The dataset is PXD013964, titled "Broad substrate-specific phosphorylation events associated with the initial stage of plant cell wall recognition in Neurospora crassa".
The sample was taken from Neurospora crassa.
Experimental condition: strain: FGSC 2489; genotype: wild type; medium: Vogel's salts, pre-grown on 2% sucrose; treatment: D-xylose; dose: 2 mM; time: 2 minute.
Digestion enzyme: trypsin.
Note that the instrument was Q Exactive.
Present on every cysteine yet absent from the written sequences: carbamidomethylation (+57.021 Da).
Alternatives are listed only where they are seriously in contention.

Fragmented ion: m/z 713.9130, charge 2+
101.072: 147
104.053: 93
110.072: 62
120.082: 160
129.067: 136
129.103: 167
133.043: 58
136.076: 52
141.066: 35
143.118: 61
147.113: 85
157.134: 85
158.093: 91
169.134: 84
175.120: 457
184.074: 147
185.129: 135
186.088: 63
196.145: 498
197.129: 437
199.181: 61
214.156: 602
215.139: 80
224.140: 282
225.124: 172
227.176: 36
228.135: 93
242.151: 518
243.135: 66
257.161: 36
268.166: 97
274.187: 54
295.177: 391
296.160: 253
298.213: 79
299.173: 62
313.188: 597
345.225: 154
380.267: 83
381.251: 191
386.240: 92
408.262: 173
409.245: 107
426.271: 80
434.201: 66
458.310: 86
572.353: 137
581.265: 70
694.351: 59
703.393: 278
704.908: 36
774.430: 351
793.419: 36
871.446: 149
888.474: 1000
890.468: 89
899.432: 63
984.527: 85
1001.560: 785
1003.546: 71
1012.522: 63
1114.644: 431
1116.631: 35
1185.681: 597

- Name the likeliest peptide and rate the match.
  {"QLALLNAMNLAVR": "99%"}

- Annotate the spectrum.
  a_1 (101.072), Imm-M (104.053), int LA-CO (157.134), y_1-NH3 (158.093), y_1 (175.120), int LA (185.129), int NA (186.088), int LL-CO (199.181), a_2 (214.156), b_2-H2O (224.140), b_2-NH3 (225.124), int LL (227.176), int LN (228.135), b_2 (242.151), y_2-NH3 (257.161), y_2 (274.187), b_3-H2O (295.177), b_3-NH3 (296.160), int LAL (298.213), int LNA (299.173), b_3 (313.188), y_3 (345.225), b_4-H2O (408.262), b_4-NH3 (409.245), b_4 (426.271), y_4 (458.310), y_5 (572.353), y_6 (703.393), precursor-H2O++ (704.908), y_7 (774.430), y_8-NH3 (871.446), y_8 (888.474), y_9-NH3 (984.527), y_9 (1001.560), y_10 (1114.644), y_11 (1185.681)

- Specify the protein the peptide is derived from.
  Coatomer subunit alpha (NCU10066, Q7S028), residues 1105 to 1117.

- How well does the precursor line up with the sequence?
  Computed m/z 713.9136, giving -0.8 ppm error.